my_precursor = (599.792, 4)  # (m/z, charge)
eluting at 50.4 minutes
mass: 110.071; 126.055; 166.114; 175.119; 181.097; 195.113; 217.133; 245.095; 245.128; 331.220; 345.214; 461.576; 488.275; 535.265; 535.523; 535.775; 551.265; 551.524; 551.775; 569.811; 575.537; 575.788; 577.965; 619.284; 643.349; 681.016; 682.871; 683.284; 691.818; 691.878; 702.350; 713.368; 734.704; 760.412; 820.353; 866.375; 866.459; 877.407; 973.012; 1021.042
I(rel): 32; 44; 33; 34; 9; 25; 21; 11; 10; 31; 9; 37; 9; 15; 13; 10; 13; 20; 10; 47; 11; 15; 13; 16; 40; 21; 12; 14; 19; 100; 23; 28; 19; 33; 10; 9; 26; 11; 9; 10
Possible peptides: {"PPPPM[+15.9949]EPDHPFYSNISKDRR": "fairly high"}
Chemical formula: C106H158N30O32S | Calculated monoisotopic mass: 2395.1379 Da | Bond coverage: 5 of 19 | Stretches of unproven order: P3-H9, P10-Y12, S13-D18
Peaks accounted for:
110.07,imm. H
166.11,y2++
175.12,y1+
195.11,b2+
331.22,y2+
461.58,y11+++
488.28,y8++
551.27,y18++++

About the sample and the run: Material from Homo sapiens was analysed. The method of fragmentation was HCD.